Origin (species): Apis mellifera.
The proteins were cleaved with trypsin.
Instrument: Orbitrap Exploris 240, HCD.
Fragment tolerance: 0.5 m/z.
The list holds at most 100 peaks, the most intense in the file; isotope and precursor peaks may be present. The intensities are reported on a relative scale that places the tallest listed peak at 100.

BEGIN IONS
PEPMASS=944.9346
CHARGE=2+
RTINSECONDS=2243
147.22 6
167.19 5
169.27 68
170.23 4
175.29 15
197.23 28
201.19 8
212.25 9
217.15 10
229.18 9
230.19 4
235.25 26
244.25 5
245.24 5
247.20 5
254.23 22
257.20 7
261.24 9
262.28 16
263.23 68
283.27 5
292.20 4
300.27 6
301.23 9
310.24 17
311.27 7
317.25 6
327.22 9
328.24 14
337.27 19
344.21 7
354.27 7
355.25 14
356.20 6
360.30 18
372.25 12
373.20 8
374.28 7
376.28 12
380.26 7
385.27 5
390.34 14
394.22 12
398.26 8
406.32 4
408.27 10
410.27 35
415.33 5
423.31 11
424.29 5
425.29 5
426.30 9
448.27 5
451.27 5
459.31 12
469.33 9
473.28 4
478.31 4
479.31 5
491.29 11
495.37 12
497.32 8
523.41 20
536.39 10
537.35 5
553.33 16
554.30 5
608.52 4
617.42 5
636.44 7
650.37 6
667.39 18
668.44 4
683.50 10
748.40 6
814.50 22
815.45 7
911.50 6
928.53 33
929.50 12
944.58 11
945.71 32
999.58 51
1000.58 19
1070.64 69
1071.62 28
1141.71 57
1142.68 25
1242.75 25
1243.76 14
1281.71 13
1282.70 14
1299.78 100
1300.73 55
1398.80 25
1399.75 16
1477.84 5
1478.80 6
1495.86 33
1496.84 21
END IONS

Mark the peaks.
1299.78 y12+, 1070.64 y9+, 263.23 b2+, 1141.71 y10+, 1300.73 y12+ isotope, 999.58 y8+, 928.53 y7+, 1495.86 y14+, 1071.62 y9+ isotope, 235.25 a2+, 1242.75 y11+, 1142.68 y10+ isotope, 1398.80 y13+, 814.50 y6+, 1496.84 y14+ isotope, 1000.58 y8+ isotope, 667.39 y5+, 1399.75 y13+ isotope, 262.28 y2+, 553.33 y4+, 175.29 y1+, 390.34 y3+, 1243.76 y11+ isotope, 1282.70 y12-NH3+, 1281.71 y12-H2O+, 929.50 y7+ isotope, 372.25 y3-H2O+, 376.28 b3-H2O+, 394.22 b3+, 491.29 b4+, 815.45 y6+ isotope, 911.50 y7-NH3+, 1478.80 y14-NH3+, 748.40 b7+, 1477.84 y14-H2O+, 244.25 y2-H2O+, 554.30 y4+ isotope, 473.28 b4-H2O+, 668.44 y5+ isotope

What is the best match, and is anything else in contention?
* FDMPVGTAAANFNYQSR	0.99

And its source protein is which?
Dolichyl-diphosphooligosaccharide--protein glycosyltransferase subunit 2 (LOC412045, A0A7M7LQ41), residues 495 to 511.

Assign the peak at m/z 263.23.
Ion b2+ is the peak at m/z 263.23: the first 2 residues (FD), charge 1+.

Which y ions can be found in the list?
y1, y2, y3, y4, y5, y6, y7, y8, y9, y10, y11, y12, y13 and y14.

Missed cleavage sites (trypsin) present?
Missed cleavages: none.